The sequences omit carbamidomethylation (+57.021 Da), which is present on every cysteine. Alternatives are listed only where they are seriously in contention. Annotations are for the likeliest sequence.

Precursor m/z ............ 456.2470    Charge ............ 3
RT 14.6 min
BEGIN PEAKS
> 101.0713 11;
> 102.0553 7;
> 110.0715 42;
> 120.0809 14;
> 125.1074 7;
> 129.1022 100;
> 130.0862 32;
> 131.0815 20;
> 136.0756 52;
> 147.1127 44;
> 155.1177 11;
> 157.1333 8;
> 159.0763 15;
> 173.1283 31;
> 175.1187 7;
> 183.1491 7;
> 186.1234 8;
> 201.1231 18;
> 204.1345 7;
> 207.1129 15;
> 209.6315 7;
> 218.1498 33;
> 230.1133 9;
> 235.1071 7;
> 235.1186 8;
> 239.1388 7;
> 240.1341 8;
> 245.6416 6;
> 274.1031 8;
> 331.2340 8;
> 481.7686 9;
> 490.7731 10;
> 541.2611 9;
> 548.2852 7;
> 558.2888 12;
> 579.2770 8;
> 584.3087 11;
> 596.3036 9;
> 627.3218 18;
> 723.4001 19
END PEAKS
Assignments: 101.0713 [immonium Q]; 102.0553 [immonium E]; 129.1022 [y1-H2O+]; 130.0862 [y1-NH3+]; 131.0815 [internal-SA-CO]; 136.0756 [immonium Y]; 147.1127 [y1+]; 159.0763 [internal-SA]; 173.1283 [a2+]; 201.1231 [b2+]; 218.1498 [y2+]; 230.1133 [internal-TQ]; 239.1388 [y4-NH3++]; 274.1031 [internal-SAD]; 331.2340 [y3+]; 481.7686 [y8-H2O++]; 490.7731 [y8++]; 548.2852 [y9++]; 627.3218 [y11++]; 723.4001 [y6+]
Leading candidate: LSADEKTQYIAK (confidence 99%)
Modifications: none
Molecular formula: C60H99N15O21
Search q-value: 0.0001
Protein: Quinolinate synthase (nadA, B6EGK6)
Position in protein: 21-32

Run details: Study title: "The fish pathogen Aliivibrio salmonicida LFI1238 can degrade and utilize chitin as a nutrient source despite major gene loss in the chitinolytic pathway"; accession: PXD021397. Taxonomy: Aliivibrio salmonicida LFI1238. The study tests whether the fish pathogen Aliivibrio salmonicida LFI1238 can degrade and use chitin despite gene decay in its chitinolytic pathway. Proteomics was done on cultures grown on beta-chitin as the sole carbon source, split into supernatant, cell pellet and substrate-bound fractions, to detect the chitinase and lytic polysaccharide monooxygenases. Conditions of this sample: strain: LFI1238; medium: minimal medium with 1% beta-chitin as sole carbon source; time: mid-exponential phase. Protease used: trypsin. Spectra from Q Exactive, fragmentation method HCD.